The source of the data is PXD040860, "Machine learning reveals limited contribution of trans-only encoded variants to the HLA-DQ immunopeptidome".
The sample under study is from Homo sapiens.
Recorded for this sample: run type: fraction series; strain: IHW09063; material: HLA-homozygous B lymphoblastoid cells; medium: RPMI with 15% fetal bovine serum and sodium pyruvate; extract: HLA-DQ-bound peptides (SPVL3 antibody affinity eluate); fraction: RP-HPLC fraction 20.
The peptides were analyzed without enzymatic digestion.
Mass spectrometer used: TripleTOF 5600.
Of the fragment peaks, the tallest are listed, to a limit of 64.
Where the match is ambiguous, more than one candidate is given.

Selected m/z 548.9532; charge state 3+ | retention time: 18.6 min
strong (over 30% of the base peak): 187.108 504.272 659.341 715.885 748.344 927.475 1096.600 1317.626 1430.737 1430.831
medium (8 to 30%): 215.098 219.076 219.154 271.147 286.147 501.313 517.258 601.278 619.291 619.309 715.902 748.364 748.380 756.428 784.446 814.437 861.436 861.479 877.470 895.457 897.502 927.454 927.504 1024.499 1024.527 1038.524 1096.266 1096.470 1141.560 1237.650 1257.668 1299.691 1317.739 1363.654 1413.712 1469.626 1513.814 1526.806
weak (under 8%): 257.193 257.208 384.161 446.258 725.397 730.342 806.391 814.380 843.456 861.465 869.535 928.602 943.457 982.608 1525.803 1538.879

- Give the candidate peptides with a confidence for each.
  DVLHRYIEDERLS (0.99)

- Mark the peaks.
  y(4) at 504.272; y(5) at 619.309; y(6) at 748.344; y(7) at 861.436; y(8) at 1024.499; y(10) at 1317.626; y(10)++ at 659.341; y(11) at 1430.737; y(11)++ at 715.885; b(2) at 215.098; b(7) at 897.502; b(9) at 1141.560; y(5)-H2O at 601.278; y(6)-H2O at 730.342; y(10)-H2O at 1299.691; y(11)-NH3 at 1413.712; y(12)-H2O++ at 756.428; a(2) at 187.108; internal ER at 286.147